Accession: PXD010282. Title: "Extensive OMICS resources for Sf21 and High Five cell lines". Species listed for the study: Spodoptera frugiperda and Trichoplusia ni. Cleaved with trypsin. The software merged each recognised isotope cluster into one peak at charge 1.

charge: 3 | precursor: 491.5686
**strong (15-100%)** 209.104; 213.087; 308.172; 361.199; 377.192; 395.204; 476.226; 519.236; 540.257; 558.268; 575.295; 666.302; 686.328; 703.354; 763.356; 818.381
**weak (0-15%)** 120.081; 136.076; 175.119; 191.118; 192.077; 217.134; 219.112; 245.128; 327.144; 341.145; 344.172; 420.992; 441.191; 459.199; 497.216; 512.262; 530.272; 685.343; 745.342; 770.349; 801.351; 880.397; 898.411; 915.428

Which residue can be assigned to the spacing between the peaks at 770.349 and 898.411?
Observed 128.062, residue mass 128.059, matched to glutamine (Q).

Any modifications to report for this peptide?
No, there is none to report.

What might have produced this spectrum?
AHVSYPDQVDWR [99%]

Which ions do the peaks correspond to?
imm(Y) = 136.08 | y1+ = 175.12 | b2+ = 209.10 | internal PD = 213.09 | b3+ = 308.17 | internal PDQ = 341.15 | y2-NH3+ = 344.17 | y2+ = 361.20 | b4-H2O+ = 377.19 | b4+ = 395.20 | b8-NH3++ = 441.19 | y3-NH3+ = 459.20 | y3+ = 476.23 | a5+ = 530.27 | b5-H2O+ = 540.26 | b5+ = 558.27 | y4+ = 575.30 | y5-H2O+ = 685.34 | y5-NH3+ = 686.33 | y5+ = 703.35 | b7+ = 770.35 | y6-NH3+ = 801.35 | y6+ = 818.38 | b8-H2O+ = 880.40 | b8+ = 898.41 | y7+ = 915.43